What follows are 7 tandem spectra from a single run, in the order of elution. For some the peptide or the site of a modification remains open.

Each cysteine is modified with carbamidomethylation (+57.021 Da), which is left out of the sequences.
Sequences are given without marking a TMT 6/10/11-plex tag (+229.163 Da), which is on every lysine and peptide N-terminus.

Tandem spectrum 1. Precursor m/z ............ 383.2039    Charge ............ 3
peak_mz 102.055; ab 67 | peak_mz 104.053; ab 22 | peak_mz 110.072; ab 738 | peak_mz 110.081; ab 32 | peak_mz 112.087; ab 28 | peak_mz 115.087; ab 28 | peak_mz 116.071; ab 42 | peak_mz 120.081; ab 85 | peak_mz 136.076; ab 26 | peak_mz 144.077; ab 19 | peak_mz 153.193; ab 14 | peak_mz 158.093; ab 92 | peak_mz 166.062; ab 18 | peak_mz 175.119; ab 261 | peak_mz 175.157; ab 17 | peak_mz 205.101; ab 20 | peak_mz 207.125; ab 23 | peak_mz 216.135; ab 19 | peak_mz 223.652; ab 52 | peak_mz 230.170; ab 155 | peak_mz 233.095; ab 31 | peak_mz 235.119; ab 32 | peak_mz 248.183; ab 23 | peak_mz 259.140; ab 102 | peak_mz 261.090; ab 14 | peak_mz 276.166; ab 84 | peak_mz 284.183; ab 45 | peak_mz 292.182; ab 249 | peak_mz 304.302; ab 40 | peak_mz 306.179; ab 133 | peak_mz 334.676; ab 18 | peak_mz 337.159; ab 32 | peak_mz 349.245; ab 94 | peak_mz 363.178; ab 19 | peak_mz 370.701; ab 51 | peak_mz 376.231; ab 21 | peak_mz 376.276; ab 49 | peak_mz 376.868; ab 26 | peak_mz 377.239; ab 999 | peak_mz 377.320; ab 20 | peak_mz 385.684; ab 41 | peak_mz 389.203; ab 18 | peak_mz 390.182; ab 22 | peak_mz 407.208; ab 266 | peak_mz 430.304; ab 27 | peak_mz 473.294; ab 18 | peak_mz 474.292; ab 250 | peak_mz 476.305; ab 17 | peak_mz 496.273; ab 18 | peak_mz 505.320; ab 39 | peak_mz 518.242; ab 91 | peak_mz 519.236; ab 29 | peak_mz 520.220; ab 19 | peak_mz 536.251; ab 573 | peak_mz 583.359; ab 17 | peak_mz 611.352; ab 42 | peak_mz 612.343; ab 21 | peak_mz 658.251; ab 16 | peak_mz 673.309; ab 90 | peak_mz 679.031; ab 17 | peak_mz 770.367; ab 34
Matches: {"FPHEMTR with an M+1 precursor": "99%"}
Modifications: only the fixed ones; Chemical formula: C48[13C]4H80N13[15N]O13S; Taxon: Rattus norvegicus; Measured neutral mass: 1146.590 Da (M+1 peak); Residues whose order the peaks leave open: none
Annotated peaks:
  102.055 imm(E)
  104.053 imm(M)
  110.072 imm(H)
  112.087 imm(R-NH3)
  120.081 imm(F)
  158.093 y1-NH3+
  175.119 y1+
  205.101 internal MT-CO
  207.125 internal PH-CO
  230.170 intact tag
  233.095 internal MT
  235.119 internal PH
  259.140 y2-NH3+
  261.090 internal EM
  276.166 y2+
  306.179 b3++
  337.159 y5++
  349.245 a1+
  370.701 b4++
  376.868 parent-H2O+++
  377.239 b1+
  385.684 y6++
  390.182 y3-NH3+
  407.208 y3+
  474.292 b2+
  518.242 y4-H2O+
  536.251 y4+
  583.359 a3+
  611.352 b3+
  673.309 y5+
  770.367 y6+

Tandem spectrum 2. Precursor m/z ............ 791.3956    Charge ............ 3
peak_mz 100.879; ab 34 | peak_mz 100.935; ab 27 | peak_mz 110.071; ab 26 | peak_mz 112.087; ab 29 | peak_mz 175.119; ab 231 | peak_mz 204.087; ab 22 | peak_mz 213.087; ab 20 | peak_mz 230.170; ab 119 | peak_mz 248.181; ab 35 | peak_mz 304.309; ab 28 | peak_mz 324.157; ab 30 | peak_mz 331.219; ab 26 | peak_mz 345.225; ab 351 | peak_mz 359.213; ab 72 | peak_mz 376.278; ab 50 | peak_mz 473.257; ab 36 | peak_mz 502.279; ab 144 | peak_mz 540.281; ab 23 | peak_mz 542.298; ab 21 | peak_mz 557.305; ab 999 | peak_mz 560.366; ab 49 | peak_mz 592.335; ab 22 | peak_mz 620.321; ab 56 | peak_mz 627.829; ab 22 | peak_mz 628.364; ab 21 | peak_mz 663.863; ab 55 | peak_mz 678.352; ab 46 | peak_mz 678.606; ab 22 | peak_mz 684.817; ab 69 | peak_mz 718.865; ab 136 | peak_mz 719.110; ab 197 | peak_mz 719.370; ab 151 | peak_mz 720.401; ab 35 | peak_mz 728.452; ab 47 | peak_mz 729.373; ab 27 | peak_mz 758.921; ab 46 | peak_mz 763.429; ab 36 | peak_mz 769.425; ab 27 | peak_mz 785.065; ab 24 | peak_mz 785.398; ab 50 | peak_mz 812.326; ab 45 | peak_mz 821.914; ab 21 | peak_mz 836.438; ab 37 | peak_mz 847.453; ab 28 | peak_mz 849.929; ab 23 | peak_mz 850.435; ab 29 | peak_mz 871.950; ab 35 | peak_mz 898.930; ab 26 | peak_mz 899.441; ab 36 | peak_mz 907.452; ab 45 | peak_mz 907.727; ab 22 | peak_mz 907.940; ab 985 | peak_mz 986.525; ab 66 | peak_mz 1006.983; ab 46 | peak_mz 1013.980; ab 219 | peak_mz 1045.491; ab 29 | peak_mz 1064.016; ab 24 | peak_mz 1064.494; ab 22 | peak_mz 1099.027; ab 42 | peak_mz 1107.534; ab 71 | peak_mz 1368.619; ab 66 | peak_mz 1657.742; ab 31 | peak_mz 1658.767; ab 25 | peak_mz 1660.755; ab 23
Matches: {"ENFVAGRPPEMGQGDPDVAR with an M+1 precursor": "99%"}
Modifications: only the fixed ones; Chemical formula: C98[13C]4H160N29[15N]O33S; Taxon: Rattus norvegicus; Measured neutral mass: 2371.165 Da (M+1 peak); Residues whose order the peaks leave open: V4-G6, P8-E10, G12-Q13, P16-D17, V18-A19
Annotated peaks:
  112.087 imm(R-NH3)
  175.119 y1+
  213.087 internal DP
  230.170 intact tag
  324.157 internal PPE
  331.219 a1+
  345.225 y3+
  359.213 b1+
  473.257 b2+
  502.279 b7++
  540.281 y5-NH3+
  542.298 b8-NH3++
  557.305 y5+
  592.335 a3+
  620.321 b3+
  663.863 b10++
  684.817 y13++
  729.373 b11++
  785.065 parent-H2O+++
  785.398 parent-NH3+++
  821.914 b13++
  847.453 b6+
  850.435 b14++
  898.930 b15-H2O++
  907.940 b15++
  986.525 b7-NH3+
  1006.983 y19++
  1013.980 b17++
  1099.027 b19++
  1368.619 y13+

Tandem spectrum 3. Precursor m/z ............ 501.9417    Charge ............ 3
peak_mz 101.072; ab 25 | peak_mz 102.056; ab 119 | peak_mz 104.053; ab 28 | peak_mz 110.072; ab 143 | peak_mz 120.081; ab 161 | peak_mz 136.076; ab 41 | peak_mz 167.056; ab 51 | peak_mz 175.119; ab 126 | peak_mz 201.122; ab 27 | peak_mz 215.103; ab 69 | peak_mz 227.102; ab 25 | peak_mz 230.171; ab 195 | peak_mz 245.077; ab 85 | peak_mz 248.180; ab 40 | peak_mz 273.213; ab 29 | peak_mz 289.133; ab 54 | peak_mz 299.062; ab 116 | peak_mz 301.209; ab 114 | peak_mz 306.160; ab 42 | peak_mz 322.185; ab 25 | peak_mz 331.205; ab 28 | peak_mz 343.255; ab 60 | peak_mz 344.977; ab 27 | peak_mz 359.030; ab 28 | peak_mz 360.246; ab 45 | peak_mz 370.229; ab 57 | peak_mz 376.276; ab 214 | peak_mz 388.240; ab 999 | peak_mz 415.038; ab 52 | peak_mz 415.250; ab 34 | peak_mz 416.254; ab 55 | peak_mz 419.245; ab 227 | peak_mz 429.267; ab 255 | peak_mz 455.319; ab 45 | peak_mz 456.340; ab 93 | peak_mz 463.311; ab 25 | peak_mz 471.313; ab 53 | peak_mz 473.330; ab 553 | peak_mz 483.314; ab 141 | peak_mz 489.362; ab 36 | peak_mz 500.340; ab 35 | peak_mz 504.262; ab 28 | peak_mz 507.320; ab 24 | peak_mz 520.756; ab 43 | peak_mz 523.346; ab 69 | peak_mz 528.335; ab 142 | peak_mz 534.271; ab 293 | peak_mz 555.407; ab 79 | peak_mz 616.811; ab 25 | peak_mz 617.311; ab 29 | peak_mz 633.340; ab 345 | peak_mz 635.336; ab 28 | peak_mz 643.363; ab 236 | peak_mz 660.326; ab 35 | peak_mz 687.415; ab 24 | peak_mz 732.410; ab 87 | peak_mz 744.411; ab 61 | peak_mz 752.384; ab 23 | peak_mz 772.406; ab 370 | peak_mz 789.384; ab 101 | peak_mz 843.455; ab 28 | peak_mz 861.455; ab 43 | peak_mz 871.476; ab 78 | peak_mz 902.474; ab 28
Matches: {"AQVDEVVDIMR": "99%"}
Modifications: only the fixed ones; Chemical formula: C61[13C]4H111N16[15N]O21S; Taxon: Rattus norvegicus; Measured neutral mass: 1502.803 Da; Residues whose order the peaks leave open: none
Annotated peaks:
  101.072 imm(Q)
  102.056 imm(E)
  104.053 imm(M)
  175.119 y1+
  230.171 intact tag
  273.213 a1+
  289.133 y2-NH3+
  301.209 b1+
  306.160 y2+
  419.245 y3+
  429.267 b2+
  500.340 a3+
  528.335 b3+
  534.271 y4+
  633.340 y5+
  643.363 b4+
  732.410 y6+
  744.411 a5+
  772.406 b5+
  861.455 y7+
  871.476 b6+

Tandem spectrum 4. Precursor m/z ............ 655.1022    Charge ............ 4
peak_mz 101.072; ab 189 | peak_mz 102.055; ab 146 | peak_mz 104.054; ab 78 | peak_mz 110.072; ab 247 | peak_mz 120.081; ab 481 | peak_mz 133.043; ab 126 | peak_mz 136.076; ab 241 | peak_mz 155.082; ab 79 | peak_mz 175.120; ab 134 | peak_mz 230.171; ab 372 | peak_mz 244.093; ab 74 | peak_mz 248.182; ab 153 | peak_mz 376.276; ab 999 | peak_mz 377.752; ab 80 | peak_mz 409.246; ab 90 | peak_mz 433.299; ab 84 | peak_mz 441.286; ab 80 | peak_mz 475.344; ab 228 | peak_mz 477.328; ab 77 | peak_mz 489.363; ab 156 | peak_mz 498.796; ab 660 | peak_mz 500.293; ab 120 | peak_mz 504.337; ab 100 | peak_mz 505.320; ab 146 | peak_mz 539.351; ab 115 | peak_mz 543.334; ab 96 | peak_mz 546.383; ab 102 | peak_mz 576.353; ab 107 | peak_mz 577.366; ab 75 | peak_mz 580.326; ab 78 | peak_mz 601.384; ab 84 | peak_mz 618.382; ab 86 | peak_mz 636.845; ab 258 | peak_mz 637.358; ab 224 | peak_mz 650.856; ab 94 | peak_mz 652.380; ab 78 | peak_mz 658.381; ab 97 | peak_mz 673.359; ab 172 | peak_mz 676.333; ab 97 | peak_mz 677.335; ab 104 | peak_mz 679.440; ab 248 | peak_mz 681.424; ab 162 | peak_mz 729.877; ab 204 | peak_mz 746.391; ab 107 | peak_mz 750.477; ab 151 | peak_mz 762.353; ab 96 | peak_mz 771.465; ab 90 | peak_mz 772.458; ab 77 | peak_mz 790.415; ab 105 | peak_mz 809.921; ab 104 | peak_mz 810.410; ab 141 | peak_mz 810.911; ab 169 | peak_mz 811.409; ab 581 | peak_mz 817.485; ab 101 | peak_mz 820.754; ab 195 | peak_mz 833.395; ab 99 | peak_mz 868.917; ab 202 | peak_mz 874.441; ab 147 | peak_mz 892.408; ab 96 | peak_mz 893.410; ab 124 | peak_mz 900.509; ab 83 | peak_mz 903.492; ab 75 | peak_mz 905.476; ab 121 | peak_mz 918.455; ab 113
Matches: unassigned
Measured neutral mass: 2616.380 Da

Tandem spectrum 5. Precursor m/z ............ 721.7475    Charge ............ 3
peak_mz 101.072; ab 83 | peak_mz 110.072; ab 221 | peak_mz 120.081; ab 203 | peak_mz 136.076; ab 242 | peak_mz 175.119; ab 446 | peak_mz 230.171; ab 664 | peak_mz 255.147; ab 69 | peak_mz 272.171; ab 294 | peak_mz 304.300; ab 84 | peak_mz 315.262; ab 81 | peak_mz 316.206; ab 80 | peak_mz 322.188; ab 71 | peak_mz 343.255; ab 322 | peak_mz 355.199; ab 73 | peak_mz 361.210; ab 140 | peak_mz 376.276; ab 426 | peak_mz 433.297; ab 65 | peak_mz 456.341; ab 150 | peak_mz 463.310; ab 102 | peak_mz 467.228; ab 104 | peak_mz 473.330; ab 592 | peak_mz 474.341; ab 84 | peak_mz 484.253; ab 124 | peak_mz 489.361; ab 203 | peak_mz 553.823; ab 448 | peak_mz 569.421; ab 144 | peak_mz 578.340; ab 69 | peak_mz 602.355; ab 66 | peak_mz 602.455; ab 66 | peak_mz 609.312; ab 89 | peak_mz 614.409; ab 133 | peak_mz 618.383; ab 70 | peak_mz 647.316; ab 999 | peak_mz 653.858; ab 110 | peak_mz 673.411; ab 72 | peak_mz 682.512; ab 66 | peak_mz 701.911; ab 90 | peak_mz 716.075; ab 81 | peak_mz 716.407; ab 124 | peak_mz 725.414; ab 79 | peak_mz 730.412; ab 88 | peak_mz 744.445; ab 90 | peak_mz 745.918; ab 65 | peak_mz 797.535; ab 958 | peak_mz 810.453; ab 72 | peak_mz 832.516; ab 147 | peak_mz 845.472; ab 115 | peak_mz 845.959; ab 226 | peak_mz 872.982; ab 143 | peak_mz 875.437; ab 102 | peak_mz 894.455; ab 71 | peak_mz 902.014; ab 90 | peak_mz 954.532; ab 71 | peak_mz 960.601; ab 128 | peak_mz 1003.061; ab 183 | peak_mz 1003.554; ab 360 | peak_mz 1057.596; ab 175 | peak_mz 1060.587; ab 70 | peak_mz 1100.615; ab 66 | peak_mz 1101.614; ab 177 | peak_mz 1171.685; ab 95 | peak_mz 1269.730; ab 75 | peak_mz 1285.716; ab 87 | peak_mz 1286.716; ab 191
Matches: not identified
Measured neutral mass: 2162.221 Da

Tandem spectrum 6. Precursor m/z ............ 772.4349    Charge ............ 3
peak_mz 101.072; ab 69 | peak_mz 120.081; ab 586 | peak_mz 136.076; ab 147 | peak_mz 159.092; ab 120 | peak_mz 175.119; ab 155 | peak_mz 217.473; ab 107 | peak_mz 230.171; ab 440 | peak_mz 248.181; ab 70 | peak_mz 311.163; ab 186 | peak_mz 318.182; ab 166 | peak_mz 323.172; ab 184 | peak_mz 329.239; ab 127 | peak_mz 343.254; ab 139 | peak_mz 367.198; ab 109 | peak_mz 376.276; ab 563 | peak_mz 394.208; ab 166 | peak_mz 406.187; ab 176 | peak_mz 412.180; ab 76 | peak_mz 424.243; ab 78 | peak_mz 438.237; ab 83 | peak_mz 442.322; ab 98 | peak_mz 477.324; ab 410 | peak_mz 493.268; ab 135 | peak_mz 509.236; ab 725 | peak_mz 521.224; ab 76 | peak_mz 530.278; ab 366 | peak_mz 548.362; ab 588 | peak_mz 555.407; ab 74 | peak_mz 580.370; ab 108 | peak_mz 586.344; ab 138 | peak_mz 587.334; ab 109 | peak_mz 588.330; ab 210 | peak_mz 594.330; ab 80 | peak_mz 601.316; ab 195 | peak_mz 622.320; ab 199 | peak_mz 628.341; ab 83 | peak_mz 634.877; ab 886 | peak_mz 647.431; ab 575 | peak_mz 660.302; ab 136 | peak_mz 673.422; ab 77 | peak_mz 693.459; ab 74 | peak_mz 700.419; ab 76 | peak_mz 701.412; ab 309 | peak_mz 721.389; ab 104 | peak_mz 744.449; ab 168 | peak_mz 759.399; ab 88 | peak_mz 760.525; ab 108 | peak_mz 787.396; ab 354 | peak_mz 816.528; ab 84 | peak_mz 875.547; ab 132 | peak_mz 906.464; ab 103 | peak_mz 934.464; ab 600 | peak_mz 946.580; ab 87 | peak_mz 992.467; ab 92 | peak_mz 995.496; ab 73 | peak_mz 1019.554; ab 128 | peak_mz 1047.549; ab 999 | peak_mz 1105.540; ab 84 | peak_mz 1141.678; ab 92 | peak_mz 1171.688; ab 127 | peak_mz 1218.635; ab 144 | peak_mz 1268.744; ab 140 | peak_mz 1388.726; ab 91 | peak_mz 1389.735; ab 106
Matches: {"GQN(deam)AWFLPPQADIVATK": "85%", "GQ(deam)NAWFLPPQADIVATK": "15%"}
These differ only in where the modification sits.
Modifications: deamidation on N3; Chemical formula: C102[13C]8H169N23[15N]2O29; Taxon: Rattus norvegicus; Measured neutral mass: 2314.283 Da; Residues whose order the peaks leave open: G1-N3, P9-Q10, D12-I13
Annotated peaks, taking the likeliest candidate:
  101.072 imm(Q)
  120.081 imm(F)
  159.092 imm(W)
  230.171 intact tag
  323.172 internal PPQ
  376.276 y1+
  394.208 internal PPQA
  477.324 y2+
  509.236 internal PPQAD
  530.278 b3+
  548.362 y3+
  586.344 y9++
  601.316 b4+
  622.320 internal PPQADI
  634.877 y10++
  647.431 y4+
  759.399 a5+
  787.396 b5+
  875.547 y6+
  906.464 a6+
  934.464 b6+
  946.580 y7+
  1019.554 a7+
  1047.549 b7+
  1171.688 y9+
  1268.744 y10+

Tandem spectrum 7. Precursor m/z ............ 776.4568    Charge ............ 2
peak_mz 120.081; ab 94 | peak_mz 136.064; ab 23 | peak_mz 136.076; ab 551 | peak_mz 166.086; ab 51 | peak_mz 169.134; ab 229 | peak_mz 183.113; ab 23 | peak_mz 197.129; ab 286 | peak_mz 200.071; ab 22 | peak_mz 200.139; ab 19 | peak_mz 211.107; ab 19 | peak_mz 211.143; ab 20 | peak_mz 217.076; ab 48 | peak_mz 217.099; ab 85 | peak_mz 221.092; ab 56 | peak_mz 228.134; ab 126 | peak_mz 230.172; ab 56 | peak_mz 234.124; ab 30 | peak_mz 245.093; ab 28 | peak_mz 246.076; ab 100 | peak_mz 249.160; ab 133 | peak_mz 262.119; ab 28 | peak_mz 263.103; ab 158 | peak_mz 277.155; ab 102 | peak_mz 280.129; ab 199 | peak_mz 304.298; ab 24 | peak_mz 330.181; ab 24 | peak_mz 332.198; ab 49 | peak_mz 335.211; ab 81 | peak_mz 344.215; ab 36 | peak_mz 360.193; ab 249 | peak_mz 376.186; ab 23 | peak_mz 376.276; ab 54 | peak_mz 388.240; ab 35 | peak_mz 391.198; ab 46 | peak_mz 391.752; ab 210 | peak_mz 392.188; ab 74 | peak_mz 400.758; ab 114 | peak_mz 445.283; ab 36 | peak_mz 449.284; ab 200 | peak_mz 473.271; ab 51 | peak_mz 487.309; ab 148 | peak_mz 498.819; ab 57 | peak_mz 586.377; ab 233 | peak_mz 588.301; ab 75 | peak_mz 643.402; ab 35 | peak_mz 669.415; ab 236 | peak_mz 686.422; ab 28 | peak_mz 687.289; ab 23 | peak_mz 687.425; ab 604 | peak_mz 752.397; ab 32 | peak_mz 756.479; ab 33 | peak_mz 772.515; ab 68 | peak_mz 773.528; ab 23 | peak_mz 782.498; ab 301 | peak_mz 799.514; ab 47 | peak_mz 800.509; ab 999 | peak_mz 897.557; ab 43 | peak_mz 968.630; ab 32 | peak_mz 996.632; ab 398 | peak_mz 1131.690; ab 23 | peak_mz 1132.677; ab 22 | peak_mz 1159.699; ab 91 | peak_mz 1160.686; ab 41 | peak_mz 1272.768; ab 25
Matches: {"ASVVTLPVYLNF": "99%"}
Modifications: only the fixed ones; Chemical formula: C72[13C]4H119N14[15N]O19; Taxon: Rattus norvegicus; Measured neutral mass: 1550.899 Da; Residues whose order the peaks leave open: A1-S2
Annotated peaks:
  120.081 imm(F)
  136.076 imm(Y)
  166.086 y1+
  169.134 internal PV-CO
  197.129 internal PV
  200.139 internal LN-CO
  211.143 internal LP
  228.134 internal LN
  230.172 intact tag
  249.160 internal YL-CO
  262.119 y2-H2O+
  263.103 y2-NH3+
  277.155 internal YL
  280.129 y2+
  360.193 internal PVY
  376.186 y3-NH3+
  388.240 b2+
  391.198 internal YLN
  487.309 b3+
  586.377 b4+
  669.415 b5-H2O+
  687.425 b5+
  752.397 y6+
  772.515 a6+
  782.498 b6-H2O+
  800.509 b6+
  897.557 b7+
  968.630 a8+
  996.632 b8+
  1159.699 b9+
  1272.768 b10+

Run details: Species: Rattus norvegicus. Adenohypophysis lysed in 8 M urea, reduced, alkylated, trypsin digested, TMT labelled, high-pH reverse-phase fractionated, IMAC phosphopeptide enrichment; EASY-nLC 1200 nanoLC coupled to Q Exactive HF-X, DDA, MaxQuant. Sample details: material: adenohypophysis; multiplexed conditions: negative control and GnRH (gonadorelin) treated. The proteins underwent trypsin digestion. Frag. method: HCD.